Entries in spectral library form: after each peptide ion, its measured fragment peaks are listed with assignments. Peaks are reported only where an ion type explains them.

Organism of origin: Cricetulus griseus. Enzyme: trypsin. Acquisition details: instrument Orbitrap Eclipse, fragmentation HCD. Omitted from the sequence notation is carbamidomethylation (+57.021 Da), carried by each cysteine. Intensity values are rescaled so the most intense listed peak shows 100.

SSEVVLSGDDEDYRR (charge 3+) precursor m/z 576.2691
147.077	9	a2
157.061	10	b2-18
171.150	2	int(VV-28)
175.072	11	b2
175.119	7	y1
183.113	3	int(LS-18)
185.165	4	int(VL-28)
199.072	5	int(SE-18)
199.145	2	int(VV)
201.124	6	int(LS)
213.160	2	int(VL)
217.083	5	int(SE)
229.119	5	int(EV)
247.646	4	y3^2
286.104	29	b3-18
304.115	22	b3
316.151	3	int(SEV)
369.682	8	y5^2
375.189	5	a4
385.173	4	b4-18
403.184	13	b4
427.195	14	y6^2
494.285	8	y3
502.252	3	b5
513.220	14	y8^2
556.736	46	y9^2
604.273	3	y10-18^2
613.278	75	y10^2
653.807	3	y11-18^2
662.812	100	y11^2
712.347	52	y12^2
738.354	3	y5
767.862	7	y13-18^2
776.868	31	y13^2
820.384	4	y14^2
853.382	2	y6
1008.405	2	y8-17
1095.438	5	y9-17
1112.463	2	y9
Assignment confidence: 99%

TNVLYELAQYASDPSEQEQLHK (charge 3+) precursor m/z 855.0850
188.103	4	a2
198.087	3	b2-18
199.072	5	b2-17
200.103	7	int(AQ)
216.098	100	b2
277.155	4	int(LY)
284.172	9	y2
287.172	5	a3
293.114	9	int(YE)
313.188	6	int(LAQ)
315.167	67	b3
363.167	6	int(AQY)
397.257	4	y3
406.198	13	int(LYE)
428.251	12	b4
437.167	3	int(YASD)
477.235	5	int(YELA)
525.316	4	y4
548.277	16	y9^2
591.316	5	b5
654.357	5	y5
684.824	4	y12^2
720.358	5	b6
766.357	5	y13^2
766.857	8	y13^2 isotope
782.416	6	y6
821.878	8	y14-17^2
830.385	4	y14^2
830.887	6	y14^2 isotope
865.904	7	y15^2
911.459	4	y7
922.447	6	y16^2
978.462	4	y17-17^2
986.966	6	y17^2
998.492	5	y8
1068.499	7	y18^2
1077.533	4	y9-18
1078.533	4	y9-18 isotope
1095.543	62	y9
1125.041	4	y19^2
1210.571	13	y10
1297.603	24	y11
1298.606	26	y11 isotope
1368.639	21	y12
1369.642	27	y12 isotope
1531.702	13	y13
1532.705	24	y13 isotope
Assignment confidence: 99%

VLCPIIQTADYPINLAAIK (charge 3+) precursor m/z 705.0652
183.149	16	int(PI-28)
185.165	24	a2
211.144	11	int(PI)
213.160	20	b2
242.150	6	int(IQ)
260.197	7	y2
274.121	5	int(LC)
288.120	9	int(TAD)
324.228	7	int(PII)
325.187	11	int(PIN)
331.235	8	y3
345.196	5	a3
370.209	6	int(NLAA)
371.175	17	int(LCP)
373.191	31	b3
402.272	7	y4
416.178	8	int(QTAD)
420.272	38	y8^2
452.287	11	int(PIIQ)
484.259	10	int(LCPI)
501.803	12	y9^2
509.310	8	int(PINLA)
515.356	5	y5
555.333	6	a5
580.346	15	int(PINLAA)
583.328	25	b5
629.399	22	y6
668.417	5	a6
696.412	21	b6
742.483	13	y7
824.471	9	b7
839.536	100	y8
861.992	7	y16-18^2
907.507	5	b8-18
1002.599	20	y9
1111.583	12	b10
1117.626	35	y10
1188.664	12	y11
1289.711	16	y12
Assignment confidence: 99%

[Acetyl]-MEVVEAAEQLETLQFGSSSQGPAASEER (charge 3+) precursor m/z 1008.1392
174.058	19	b1
175.119	30	y1
201.087	3	int(EA)
229.118	3	int(EV)
242.150	5	int(QL)
303.101	72	b2
304.162	11	y2
328.187	6	int(EVV)
329.146	4	int(AEQ)
343.198	3	int(TLQ)
374.174	17	a3
402.170	100	b3
433.204	10	y3
472.239	4	int(QLET)
483.227	4	b4-18
500.235	5	int(EQLE)
501.238	60	b4
520.237	33	y4
591.274	15	y5
630.281	43	b5
701.317	41	b6
705.314	6	y14^2
754.345	3	b7-18
759.363	32	y7
769.346	3	y15^2
772.355	31	b7
816.384	78	y8
901.396	15	b8
944.443	20	y9
1031.474	23	y10
1118.508	17	y11
1142.537	14	b10
1205.542	14	y12
1262.559	40	y13
1409.626	30	y14
1520.656	6	y15-17
1521.664	7	y15-17 isotope
1537.684	19	y15
1538.686	20	y15 isotope
1650.766	7	y16
1651.769	9	y16 isotope
1751.817	5	y17
1752.819	11	y17 isotope
Assignment confidence: 99%